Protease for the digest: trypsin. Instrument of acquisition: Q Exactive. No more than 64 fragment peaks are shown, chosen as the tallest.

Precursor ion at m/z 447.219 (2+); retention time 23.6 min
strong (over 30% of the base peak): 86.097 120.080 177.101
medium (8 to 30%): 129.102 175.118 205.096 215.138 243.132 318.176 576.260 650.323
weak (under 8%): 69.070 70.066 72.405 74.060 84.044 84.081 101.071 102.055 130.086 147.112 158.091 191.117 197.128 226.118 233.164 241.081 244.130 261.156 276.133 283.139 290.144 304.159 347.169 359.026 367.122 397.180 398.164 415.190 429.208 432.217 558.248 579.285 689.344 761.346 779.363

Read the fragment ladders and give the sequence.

The precursor m/z of 447.219 at charge 2+ translates to a neutral mass of 892.423 Da.

y ladder, starting at 19.018 for water plus a proton, read from the C-terminus:
y1 147.112: +128.094 = K
y2 261.156: +114.044 = N
y? 689.344: +428.188 = an open gap
Last y ion to MH+: 204.09 = perhaps F + G (order unknown)

We read the b series from the N-terminus, starting from a proton (1.007):
b2 205.096: +204.089 = perhaps F + G (order unknown)
b3 318.176: +113.080 = L/I
b5 576.260: +258.084 = perhaps E + E
Final b -> MH+ less water: 299.16 = perhaps L/I + W (order unknown)

b 576.260 plus y 261.156 differs from the neutral mass plus two protons by 57.02 = G

Putting the steps together: (204.089 Da)L(258.084 Da)GNK. This is not a full sequence. L stands for leucine or isoleucine, which have the same mass.

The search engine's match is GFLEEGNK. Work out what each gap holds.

Gap 204.089 -> GF (204.090)
Gap 258.084 -> EE (258.085)
Peptide mass: 892.429 Da (calculated).

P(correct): 99%
Ions assigned: 84.044 is Imm-E-H2O | 84.081 is Imm-K-NH3 | 86.097 is Imm-L/I | 102.055 is Imm-E | 120.080 is Imm-F | 129.102 is y1-H2O | 130.086 is y1-NH3 | 147.112 is y1 | 177.101 is a2 | 205.096 is b2 | 215.138 is internal LE-CO | 243.132 is internal LE | 244.130 is y2-NH3 | 261.156 is y2 | 318.176 is b3 | 429.208 is b4-H2O | 558.248 is b5-H2O | 576.260 is b5 | 689.344 is y6